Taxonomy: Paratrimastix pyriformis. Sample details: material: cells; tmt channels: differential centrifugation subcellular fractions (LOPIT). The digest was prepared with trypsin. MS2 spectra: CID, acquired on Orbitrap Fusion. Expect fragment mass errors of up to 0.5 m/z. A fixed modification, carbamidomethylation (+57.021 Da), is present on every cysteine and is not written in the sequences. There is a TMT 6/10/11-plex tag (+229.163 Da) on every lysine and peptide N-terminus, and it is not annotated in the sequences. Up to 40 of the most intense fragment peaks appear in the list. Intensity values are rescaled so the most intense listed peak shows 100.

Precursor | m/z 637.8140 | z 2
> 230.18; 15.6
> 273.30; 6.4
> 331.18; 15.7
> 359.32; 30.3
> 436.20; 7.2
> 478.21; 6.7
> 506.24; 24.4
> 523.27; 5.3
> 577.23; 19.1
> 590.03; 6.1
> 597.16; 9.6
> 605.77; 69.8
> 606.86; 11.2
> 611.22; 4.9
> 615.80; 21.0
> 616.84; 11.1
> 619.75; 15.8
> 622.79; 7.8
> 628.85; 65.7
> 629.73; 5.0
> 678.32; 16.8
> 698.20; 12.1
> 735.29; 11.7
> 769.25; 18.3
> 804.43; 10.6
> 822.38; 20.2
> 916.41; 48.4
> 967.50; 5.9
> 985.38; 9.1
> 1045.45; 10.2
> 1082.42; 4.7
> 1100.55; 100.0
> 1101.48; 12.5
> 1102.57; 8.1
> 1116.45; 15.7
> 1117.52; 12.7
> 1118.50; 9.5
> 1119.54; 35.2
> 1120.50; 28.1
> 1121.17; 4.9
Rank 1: EFATGSYDR (0.99)
Mods: only the fixed ones; Error: -0.6 ppm; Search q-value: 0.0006; Species: Paratrimastix pyriformis; Observed mass: 1273.613 Da; Residues whose order the peaks leave open: none
Peak labels:
597.16,y5
698.20,y6
769.25,y7
916.41,y8
359.32,b1
506.24,b2
577.23,b3
678.32,b4
735.29,b5
822.38,b6
985.38,b7
1100.55,b8
436.20,y3-17
523.27,y4-17
804.43,b6-18
967.50,b7-18
1082.42,b8-18
331.18,a1
478.21,a2
628.85,precursor-18^2
1101.48,b8 isotope